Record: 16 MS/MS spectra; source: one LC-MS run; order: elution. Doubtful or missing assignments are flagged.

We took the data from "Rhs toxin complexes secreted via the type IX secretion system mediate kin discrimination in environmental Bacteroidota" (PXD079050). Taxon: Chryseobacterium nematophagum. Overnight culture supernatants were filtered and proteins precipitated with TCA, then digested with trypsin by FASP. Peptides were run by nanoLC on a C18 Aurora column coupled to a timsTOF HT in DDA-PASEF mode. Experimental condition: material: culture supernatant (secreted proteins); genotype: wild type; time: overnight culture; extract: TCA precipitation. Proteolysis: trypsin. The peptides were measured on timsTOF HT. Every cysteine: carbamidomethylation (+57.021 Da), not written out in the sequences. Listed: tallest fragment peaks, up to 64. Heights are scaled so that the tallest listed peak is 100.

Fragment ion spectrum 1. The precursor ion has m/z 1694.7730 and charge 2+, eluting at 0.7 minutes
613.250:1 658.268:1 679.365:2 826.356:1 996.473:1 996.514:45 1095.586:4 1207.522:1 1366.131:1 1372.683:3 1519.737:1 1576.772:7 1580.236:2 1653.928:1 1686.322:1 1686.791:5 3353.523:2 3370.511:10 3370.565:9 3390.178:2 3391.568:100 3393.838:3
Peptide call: ETQNANWTNFYSNIQ(deam)GFNYVPGYEYVLR, probability 30%; ETQNANWTN(deam)FYSNIQGFNYVPGYEYVLR, probability 25%; ETQNANWTNFYSN(deam)IQGFNYVPGYEYVLR, probability 25%
Neutral mass: 3387.531 Da
Ions assigned for the first candidate: 996.51 -> y8; 1576.77 -> y13; 1095.59 -> y9; 1372.68 -> y11; 679.37 -> y5; 826.36 -> b7-H2O; 658.27 -> b6; 1519.74 -> y12; 1366.13 -> y22++

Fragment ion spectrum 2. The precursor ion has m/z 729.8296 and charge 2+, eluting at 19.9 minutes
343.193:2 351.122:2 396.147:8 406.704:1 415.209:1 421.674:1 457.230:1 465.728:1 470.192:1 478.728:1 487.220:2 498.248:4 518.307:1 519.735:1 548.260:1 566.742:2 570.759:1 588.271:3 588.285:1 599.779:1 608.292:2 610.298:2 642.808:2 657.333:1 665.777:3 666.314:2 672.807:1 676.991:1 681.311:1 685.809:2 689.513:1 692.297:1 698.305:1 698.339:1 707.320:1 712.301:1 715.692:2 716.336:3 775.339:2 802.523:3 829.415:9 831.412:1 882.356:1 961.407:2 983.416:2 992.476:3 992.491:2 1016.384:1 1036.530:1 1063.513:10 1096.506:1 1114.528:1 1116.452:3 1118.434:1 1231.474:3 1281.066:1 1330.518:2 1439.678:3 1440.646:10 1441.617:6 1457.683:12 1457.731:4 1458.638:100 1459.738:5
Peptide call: KVN(deam)TGCNADMGYK, probability 30%; KVNTGCN(deam)ADMGYK, probability 10%
Neutral mass: 1457.645 Da
Ions assigned for the first candidate: 1458.64 -> prec; 1116.45 -> y10; 1231.47 -> y11; 665.78 -> y12++; 775.34 -> b7; 343.19 -> b3; 961.41 -> b9; 1330.52 -> y12

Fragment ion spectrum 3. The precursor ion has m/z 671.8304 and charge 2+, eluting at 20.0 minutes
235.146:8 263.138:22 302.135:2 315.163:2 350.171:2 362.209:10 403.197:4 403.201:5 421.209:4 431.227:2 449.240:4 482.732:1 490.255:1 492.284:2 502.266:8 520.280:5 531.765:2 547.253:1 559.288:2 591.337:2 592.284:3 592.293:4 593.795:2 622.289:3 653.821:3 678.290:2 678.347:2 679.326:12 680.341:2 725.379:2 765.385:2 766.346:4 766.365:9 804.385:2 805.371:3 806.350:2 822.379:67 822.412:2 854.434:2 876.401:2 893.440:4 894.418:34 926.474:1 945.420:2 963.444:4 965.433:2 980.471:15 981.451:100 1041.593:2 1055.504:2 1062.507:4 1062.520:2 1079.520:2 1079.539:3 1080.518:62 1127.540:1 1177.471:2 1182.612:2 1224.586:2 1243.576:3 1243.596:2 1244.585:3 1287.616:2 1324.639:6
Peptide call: VYVSAGSSTNQ(deam)TK, probability 55%; VYVSAGSSTN(deam)QTK, probability 35%
Neutral mass: 1341.646 Da
Ions assigned for the first candidate: 981.45 -> y10; 1080.52 -> y11; 894.42 -> y9; 263.14 -> b2; 679.33 -> y6; 362.21 -> b3; 766.37 -> y7; 235.15 -> a2; 502.27 -> b5-H2O; 520.28 -> b5; 963.44 -> y10-H2O; 1062.51 -> y11-H2O; 449.24 -> b4; 421.21 -> internal YVSA; 592.29 -> y5; 1244.59 -> y12 isotope; 622.29 -> y12++; 1243.58 -> y12; 805.37 -> y8-H2O; 806.35 -> y8-NH3; 531.77 -> y11-H2O++; 876.40 -> y9-H2O; 559.29 -> b6-H2O; 431.23 -> b4-H2O; 350.17 -> internal YVS; 492.28 -> a5

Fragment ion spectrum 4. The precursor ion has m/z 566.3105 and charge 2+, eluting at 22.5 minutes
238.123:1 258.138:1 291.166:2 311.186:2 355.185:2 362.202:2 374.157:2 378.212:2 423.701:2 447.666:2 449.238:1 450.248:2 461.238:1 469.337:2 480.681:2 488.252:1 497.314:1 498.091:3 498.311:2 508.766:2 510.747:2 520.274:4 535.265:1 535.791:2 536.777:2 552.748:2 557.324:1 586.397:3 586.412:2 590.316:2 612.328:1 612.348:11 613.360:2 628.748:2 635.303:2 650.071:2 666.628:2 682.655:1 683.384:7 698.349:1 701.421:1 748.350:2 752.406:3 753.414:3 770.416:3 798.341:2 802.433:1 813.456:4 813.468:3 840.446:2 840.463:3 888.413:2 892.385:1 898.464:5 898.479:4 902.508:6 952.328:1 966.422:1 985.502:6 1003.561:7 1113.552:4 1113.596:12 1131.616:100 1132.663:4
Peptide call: RGLGLN(deam)ASAGSK, probability 98%
Theoretical neutral mass: 1130.6044 Da
Neutral mass: 1130.606 Da
Ions assigned: 1131.62 -> prec; 612.35 -> b6; 683.38 -> b7; 985.50 -> b11; 898.48 -> b10; 520.27 -> y6; 770.42 -> b8; 752.41 -> b8-H2O; 362.20 -> y4; 291.17 -> y3; 635.30 -> y7; 497.31 -> b5; 449.24 -> y5; 488.25 -> y11++

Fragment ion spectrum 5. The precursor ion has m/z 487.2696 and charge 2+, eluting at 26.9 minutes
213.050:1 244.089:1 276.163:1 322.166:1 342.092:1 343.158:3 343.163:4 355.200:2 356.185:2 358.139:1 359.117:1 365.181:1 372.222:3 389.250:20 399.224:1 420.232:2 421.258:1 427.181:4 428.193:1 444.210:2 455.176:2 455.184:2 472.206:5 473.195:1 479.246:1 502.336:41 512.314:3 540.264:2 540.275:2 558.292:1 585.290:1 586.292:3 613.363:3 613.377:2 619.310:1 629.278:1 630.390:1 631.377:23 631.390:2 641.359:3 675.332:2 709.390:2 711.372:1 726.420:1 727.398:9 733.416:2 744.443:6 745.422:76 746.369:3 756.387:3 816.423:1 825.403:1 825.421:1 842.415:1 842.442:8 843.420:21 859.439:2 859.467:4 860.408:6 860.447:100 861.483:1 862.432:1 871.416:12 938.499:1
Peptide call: IDNQ(deam)IITR, probability 99%
Theoretical neutral mass: 972.5240 Da
Neutral mass: 972.525 Da
Ions assigned: 860.45 -> y7; 745.42 -> y6; 502.34 -> y4; 631.38 -> y5; 843.42 -> y7-NH3; 389.25 -> y3; 842.44 -> y7-H2O; 472.21 -> b4; 343.16 -> b3; 372.22 -> y3-NH3; 613.36 -> y5-H2O; 444.21 -> a4; 455.18 -> b4-NH3; 276.16 -> y2; 585.29 -> b5

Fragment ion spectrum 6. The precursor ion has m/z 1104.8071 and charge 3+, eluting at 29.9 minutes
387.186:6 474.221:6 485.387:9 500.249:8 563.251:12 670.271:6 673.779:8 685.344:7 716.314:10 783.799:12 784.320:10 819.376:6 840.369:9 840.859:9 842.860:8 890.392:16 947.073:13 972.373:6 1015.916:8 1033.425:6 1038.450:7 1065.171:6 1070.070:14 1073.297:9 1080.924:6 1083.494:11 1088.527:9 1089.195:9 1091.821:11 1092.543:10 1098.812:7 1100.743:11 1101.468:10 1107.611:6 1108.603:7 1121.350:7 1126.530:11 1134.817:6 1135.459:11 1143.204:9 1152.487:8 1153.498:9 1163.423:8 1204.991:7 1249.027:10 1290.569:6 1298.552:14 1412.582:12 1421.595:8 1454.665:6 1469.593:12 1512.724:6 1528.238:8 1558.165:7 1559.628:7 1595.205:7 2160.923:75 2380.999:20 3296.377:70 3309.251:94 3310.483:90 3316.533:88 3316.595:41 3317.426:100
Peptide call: VTDASQNTDGYPGGGNVIGYDNN(deam)GNM(ox)TSHPDK, probability 35%; VTDASQNTDGYPGGGNVIGYDN(deam)NGNM(ox)TSHPDK, probability 10%; VTDASQNTDGYPGGGNVIGYDNNGN(deam)M(ox)TSHPDK, probability 5%
Neutral mass: 3311.399 Da
Ions assigned for the first candidate: 2160.92 -> y21; 2381.00 -> y23; 783.80 -> y14++; 1135.46 -> b11-NH3; 716.31 -> b7; 1153.50 -> y22-H2O++; 1152.49 -> b11; 673.78 -> y12++; 1098.81 -> prec-H2O+++; 474.22 -> b5; 387.19 -> b4; 972.37 -> b10-NH3

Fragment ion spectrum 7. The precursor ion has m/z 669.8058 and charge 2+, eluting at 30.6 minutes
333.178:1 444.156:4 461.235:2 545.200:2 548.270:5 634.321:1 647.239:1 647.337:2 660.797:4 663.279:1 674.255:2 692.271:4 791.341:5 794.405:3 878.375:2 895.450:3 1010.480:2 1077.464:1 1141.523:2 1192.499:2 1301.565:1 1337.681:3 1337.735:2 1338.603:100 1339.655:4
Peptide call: QS(-h2o)MDTFVSQADK, probability 85%
Theoretical neutral mass: 1337.5922 Da
Neutral mass: 1337.597 Da
Ions assigned: 1338.60 -> prec; 791.34 -> b7; 548.27 -> y5; 660.80 -> prec-H2O++; 444.16 -> b4; 692.27 -> b6; 895.45 -> y8; 794.41 -> y7; 647.34 -> y6; 1010.48 -> y9; 1141.52 -> y10; 1192.50 -> b11; 545.20 -> b5; 878.38 -> b8; 461.24 -> y4; 674.26 -> b6-H2O; 333.18 -> y3; 1077.46 -> b10

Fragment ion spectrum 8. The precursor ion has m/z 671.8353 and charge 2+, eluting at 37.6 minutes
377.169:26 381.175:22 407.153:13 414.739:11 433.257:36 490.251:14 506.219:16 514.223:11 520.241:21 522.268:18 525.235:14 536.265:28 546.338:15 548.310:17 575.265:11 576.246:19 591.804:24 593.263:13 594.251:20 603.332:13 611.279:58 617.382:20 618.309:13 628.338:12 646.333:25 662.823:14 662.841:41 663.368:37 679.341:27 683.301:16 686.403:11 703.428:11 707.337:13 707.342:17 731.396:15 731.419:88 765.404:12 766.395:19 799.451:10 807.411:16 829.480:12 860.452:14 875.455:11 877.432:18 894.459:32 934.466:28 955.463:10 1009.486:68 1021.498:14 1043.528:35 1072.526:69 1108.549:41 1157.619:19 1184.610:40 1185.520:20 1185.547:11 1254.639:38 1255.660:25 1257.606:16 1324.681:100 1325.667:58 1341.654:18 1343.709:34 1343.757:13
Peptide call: AYVDQYLIDN(deam)K, probability 98%
Theoretical neutral mass: 1341.6452 Da
Neutral mass: 1341.656 Da
Ions assigned: 1009.49 -> y8; 1108.55 -> y9; 894.46 -> y7; 377.17 -> y3; 766.40 -> y6; 877.43 -> y7-NH3; 662.82 -> prec-H2O++; 490.25 -> y4; 603.33 -> y5

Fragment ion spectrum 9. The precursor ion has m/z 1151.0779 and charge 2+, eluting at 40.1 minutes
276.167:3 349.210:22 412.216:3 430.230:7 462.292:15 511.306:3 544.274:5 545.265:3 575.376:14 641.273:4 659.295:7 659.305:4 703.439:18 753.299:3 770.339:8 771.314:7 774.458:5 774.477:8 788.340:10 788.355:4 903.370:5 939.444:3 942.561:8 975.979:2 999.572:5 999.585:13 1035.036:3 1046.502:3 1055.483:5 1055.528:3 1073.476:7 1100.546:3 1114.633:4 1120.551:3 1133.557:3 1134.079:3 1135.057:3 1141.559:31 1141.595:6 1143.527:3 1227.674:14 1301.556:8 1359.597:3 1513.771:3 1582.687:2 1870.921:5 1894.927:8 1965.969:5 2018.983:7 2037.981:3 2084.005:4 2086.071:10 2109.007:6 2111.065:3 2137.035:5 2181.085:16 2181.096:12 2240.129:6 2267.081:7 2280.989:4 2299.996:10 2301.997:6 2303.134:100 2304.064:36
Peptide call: TNTINDEN(deam)GINNGPAAQLITTK selected as M+1, probability 90%
Theoretical neutral mass: 2299.1292 Da
Neutral mass: 2300.141 Da (M+1 peak)
Ions assigned: 1141.56 -> prec-H2O++; 349.21 -> y3; 703.44 -> y6; 2181.09 -> y21-H2O; 462.29 -> y4; 1227.67 -> y12; 575.38 -> y5; 999.59 -> y10; 788.34 -> b7; 770.34 -> b7-H2O; 774.48 -> y7; 1301.56 -> b12; 942.56 -> y9; 659.30 -> b6; 1073.48 -> b10; 430.23 -> b4; 771.31 -> b7-NH3; 1870.92 -> y18; 903.37 -> b8; 544.27 -> b5; 2137.04 -> b21-NH3; 1965.97 -> y19-H2O; 412.22 -> b4-H2O

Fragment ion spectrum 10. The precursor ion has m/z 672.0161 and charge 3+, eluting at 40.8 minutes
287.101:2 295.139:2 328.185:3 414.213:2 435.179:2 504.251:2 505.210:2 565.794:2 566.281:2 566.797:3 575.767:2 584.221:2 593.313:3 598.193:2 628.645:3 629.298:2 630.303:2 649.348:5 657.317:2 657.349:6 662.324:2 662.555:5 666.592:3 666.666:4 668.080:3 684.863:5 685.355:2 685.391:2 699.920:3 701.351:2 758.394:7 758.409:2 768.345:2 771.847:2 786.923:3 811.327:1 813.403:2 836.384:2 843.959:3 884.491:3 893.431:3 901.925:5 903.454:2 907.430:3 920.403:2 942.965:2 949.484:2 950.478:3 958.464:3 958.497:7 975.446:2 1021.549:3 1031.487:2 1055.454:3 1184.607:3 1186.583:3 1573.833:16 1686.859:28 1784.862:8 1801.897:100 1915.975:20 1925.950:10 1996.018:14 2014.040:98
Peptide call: VIDNGFAIYHGPINQ(deam)NLK, probability 45%; VIDNGFAIYHGPIN(deam)QNLK, probability 25%; VIDNGFAIYHGPINQN(deam)LK, probability 25%
Neutral mass: 2013.026 Da
Ions assigned for the first candidate: 1801.90 -> y16; 2014.04 -> prec; 1686.86 -> y15; 1784.86 -> y16-NH3; 758.39 -> y13++; 649.35 -> y11++; 684.86 -> y12++; 328.19 -> b3; 786.92 -> y14++; 1021.55 -> y9; 884.49 -> y8; 1184.61 -> y10; 629.30 -> b6-NH3; 565.79 -> b10++; 414.21 -> internal IYH; 287.10 -> internal DNG; 949.48 -> y17-NH3++; 813.40 -> b8-NH3

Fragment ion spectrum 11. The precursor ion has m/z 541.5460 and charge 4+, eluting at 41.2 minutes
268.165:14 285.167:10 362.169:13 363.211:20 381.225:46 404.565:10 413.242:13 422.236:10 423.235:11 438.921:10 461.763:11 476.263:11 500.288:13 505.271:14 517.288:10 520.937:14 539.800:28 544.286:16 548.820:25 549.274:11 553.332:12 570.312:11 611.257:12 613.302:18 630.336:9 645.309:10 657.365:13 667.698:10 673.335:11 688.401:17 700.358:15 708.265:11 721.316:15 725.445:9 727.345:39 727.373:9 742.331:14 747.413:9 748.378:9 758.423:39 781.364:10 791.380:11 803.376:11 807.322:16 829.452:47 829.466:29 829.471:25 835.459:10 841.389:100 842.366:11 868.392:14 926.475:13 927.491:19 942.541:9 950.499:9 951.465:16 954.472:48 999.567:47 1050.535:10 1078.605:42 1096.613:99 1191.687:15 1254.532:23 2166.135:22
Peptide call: VNRQ(deam)NNNLIPGIATLYPHK, probability 35%; VNRQN(deam)NNLIPGIATLYPHK, probability 35%; VN(deam)RQNNNLIPGIATLYPHK, probability 25%
Neutral mass: 2162.155 Da
Ions assigned for the first candidate: 841.39 -> b7; 1096.61 -> y10; 954.47 -> b8; 829.45 -> y7; 999.57 -> y9; 381.23 -> y3; 1078.61 -> y10-H2O; 758.42 -> y6; 727.35 -> b6; 539.80 -> y10-H2O++; 548.82 -> y10++; 363.21 -> y3-H2O; 613.30 -> b5; 544.29 -> y4; 1191.69 -> y11-H2O; 268.17 -> internal IPG; 500.29 -> y9++; 926.48 -> a8; 657.37 -> y5; 553.33 -> internal PGIATL; 1050.54 -> b9-NH3; 942.54 -> y8

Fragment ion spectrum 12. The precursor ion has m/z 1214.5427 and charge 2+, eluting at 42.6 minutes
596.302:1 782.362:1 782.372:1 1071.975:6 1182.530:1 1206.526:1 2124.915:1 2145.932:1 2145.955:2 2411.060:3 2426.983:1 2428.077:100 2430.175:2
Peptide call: DGIPVNCTNFQN(deam)GEVEDYTVR, probability 55%
Neutral mass: 2427.071 Da
Ions assigned: 2428.08 -> prec; 1071.98 -> y18++; 2124.92 -> y18-H2O; 782.37 -> y6; 1182.53 -> y10; 596.30 -> b6

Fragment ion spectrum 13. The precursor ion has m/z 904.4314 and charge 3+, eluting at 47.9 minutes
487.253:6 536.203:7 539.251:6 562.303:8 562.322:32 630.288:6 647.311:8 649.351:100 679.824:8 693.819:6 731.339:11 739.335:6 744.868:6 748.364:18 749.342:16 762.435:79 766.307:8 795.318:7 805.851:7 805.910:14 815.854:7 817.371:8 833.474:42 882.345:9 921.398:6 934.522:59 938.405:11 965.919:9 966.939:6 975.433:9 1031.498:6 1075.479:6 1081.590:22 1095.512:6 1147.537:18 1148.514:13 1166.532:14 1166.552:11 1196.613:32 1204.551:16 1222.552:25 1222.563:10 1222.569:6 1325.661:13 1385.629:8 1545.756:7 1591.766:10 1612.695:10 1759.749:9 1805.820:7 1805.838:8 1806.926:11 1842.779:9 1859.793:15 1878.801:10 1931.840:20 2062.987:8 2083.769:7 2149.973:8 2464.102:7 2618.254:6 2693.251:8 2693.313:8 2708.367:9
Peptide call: FGTINNTSTGTAGYEDFTAISTNVTK selected as M+1, probability 50%; FGTIN(deam)NTSTGTAGYEDFTAISTNVTK, probability 5%; FGTINN(deam)TSTGTAGYEDFTAISTNVTK, probability 5%
Neutral mass: 2710.272 Da (M+1 peak)
Ions assigned for the first candidate: 649.35 -> y6; 762.44 -> y7; 934.52 -> y9; 833.47 -> y8; 1196.61 -> y11; 562.32 -> y5; 1081.59 -> y10; 1931.84 -> b19-NH3; 748.36 -> b7; 1147.54 -> b12-H2O; 1204.55 -> b13-H2O; 1859.79 -> b18-H2O; 1148.51 -> b12-NH3; 1325.66 -> y12; 731.34 -> b7-NH3; 1612.70 -> b16-NH3; 1759.75 -> b17-NH3; 1385.63 -> b14; 647.31 -> b6; 1545.76 -> y14; 744.87 -> y13++; 1222.57 -> b13; 630.29 -> b6-NH3

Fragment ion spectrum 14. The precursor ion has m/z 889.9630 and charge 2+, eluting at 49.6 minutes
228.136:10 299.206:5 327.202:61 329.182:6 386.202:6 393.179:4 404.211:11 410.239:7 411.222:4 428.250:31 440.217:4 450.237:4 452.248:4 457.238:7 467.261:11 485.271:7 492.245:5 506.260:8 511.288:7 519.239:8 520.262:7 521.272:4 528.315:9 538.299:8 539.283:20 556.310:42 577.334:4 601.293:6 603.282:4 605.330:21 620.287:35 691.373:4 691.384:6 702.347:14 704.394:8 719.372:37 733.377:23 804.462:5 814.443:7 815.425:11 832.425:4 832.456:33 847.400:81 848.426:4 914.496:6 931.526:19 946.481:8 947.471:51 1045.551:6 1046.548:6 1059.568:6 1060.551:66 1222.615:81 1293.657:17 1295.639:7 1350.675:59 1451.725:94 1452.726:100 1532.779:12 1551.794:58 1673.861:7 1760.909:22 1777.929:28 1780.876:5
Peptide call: NLVTGAYLVNITDEAGK selected as M+1, probability 60%; NLVTGAYLVN(deam)ITDEAGK, probability 30%
Neutral mass: 1777.911 Da (M+1 peak)
Ions assigned for the first candidate: 1452.73 -> y14 isotope; 1451.73 -> y14; 1222.62 -> y11; 847.40 -> y8; 327.20 -> b3; 1350.68 -> y13; 556.31 -> b6; 719.37 -> b7; 620.29 -> y6; 832.46 -> b8; 428.25 -> b4; 1777.93 -> prec; 733.38 -> y7; 539.28 -> b6-NH3; 931.53 -> b9; 1293.66 -> y12; 702.35 -> b7-NH3; 1532.78 -> y15-H2O; 467.26 -> b5-H2O; 815.43 -> b8-NH3; 404.21 -> y4; 228.14 -> b2; 528.32 -> a6; 538.30 -> b6-H2O; 519.24 -> y5; 946.48 -> y9; 485.27 -> b5; 814.44 -> b8-H2O; 410.24 -> b4-H2O; 914.50 -> b9-NH3; 1059.57 -> y10; 1046.55 -> b10 isotope; 329.18 -> internal NIT; 386.20 -> y4-H2O; 1045.55 -> b10; 299.21 -> a3; 804.46 -> a8; 411.22 -> b4-NH3; 521.27 -> y10-H2O++; 393.18 -> internal TGAY; 691.37 -> a7

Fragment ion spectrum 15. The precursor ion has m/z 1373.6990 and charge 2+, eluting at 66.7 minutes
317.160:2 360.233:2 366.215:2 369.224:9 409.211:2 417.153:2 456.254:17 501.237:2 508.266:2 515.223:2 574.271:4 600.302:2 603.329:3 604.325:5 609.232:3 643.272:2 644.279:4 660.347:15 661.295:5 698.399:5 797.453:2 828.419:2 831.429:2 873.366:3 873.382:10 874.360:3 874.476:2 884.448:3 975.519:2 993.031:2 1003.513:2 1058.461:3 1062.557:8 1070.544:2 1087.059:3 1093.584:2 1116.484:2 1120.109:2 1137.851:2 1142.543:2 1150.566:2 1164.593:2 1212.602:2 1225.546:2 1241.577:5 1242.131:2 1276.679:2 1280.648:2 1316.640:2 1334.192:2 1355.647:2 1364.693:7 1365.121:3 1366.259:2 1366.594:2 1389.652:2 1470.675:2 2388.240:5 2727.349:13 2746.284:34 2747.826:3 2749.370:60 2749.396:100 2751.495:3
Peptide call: IGMGTNSPDPSAILDLTSTTLGFSPPR selected as M+1, probability 45%
Neutral mass: 2745.383 Da (M+1 peak)
Ions assigned: 456.25 -> y4; 660.35 -> y6; 873.38 -> b9; 369.22 -> y3; 1062.56 -> y10; 1364.69 -> prec-NH3++; 1241.58 -> b13; 661.30 -> b7; 574.27 -> b6; 644.28 -> b7-NH3; 603.33 -> y5; 1316.64 -> y26++; 1276.68 -> y12; 975.52 -> y9; 874.48 -> y8

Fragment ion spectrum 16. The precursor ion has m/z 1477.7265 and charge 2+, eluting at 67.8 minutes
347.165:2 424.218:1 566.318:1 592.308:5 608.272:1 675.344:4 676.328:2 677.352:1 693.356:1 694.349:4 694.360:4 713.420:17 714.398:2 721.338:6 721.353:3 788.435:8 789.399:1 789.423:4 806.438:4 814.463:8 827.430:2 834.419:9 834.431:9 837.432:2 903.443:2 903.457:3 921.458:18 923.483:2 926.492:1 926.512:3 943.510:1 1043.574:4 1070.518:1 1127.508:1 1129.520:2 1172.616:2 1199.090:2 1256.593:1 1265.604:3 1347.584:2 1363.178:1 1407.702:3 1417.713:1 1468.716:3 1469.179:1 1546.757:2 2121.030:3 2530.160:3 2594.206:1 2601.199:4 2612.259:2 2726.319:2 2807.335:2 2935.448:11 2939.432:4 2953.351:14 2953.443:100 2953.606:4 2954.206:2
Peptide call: DILTDYLSPEFIQDMQ(deam)TQTPEQIVK selected as M+1, probability 60%; DILTDYLSPEFIQ(deam)DMQTQTPEQIVK selected as M+1, probability 25%
Neutral mass: 2953.438 Da (M+1 peak)
Ions assigned for the first candidate: 2953.44 -> prec; 921.46 -> b8; 713.42 -> y6; 834.42 -> b7; 814.46 -> y7; 721.34 -> b6; 1043.57 -> y9; 1468.72 -> prec-NH3++; 1407.70 -> b12; 1172.62 -> y10; 2807.34 -> b24; 1546.76 -> y13; 1129.52 -> b10-H2O; 2612.26 -> y22; 903.44 -> b8-H2O; 2594.21 -> y22-H2O; 1363.18 -> y23++